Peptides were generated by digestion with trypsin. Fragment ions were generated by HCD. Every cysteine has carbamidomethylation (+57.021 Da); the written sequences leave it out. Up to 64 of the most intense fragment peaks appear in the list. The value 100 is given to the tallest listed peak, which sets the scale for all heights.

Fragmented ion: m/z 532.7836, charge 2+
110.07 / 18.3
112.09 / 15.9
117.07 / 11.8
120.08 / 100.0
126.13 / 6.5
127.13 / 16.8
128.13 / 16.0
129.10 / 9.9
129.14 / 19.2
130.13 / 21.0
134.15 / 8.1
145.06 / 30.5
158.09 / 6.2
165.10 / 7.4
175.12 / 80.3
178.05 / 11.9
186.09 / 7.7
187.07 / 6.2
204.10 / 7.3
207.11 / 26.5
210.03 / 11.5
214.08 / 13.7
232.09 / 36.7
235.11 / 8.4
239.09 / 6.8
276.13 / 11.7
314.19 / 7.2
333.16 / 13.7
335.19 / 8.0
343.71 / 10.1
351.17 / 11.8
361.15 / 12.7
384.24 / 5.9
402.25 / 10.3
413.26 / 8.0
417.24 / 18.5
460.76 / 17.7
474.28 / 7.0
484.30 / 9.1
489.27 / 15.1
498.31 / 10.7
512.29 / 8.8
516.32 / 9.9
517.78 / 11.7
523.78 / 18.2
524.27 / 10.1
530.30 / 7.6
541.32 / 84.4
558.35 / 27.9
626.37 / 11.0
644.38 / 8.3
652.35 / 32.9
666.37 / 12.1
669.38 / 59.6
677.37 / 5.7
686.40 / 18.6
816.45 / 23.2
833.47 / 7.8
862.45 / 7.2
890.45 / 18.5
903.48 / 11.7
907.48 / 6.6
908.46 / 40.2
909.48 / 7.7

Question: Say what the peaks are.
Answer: 175.12 -> y1, 558.35 -> y5, 686.40 -> y6, 343.71 -> y6^2, 833.47 -> y7, 417.24 -> y7^2, 460.76 -> y8^2, 489.27 -> y9^2, 145.06 -> b2, 232.09 -> b3, 890.45 -> b9, 158.09 -> y1-17, 314.19 -> y2-17, 413.26 -> y3-17, 484.30 -> y4-17, 541.32 -> y5-17, 669.38 -> y6-17, 335.19 -> y6-17^2, 816.45 -> y7-17, 903.48 -> y8-17, 214.08 -> b3-18, 361.15 -> b4-18, 117.07 -> a2, 204.10 -> a3, 862.45 -> a9, 523.78 -> precursor-18^2, 524.27 -> precursor-17^2, 186.09 -> int(QG), 207.11 -> int(SF-28), 235.11 -> int(SF), 276.13 -> int(FQ), 333.16 -> int(FQG), 384.24 -> int(GAVR), 112.09 -> immonium R-17, 120.08 -> immonium F

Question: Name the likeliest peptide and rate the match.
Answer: SGSFQGAVRR
Confidence: near certain, 99%

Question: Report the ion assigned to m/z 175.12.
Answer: You are looking at y1 at m/z 175.12, which corresponds to the last residue (R), charge 1+.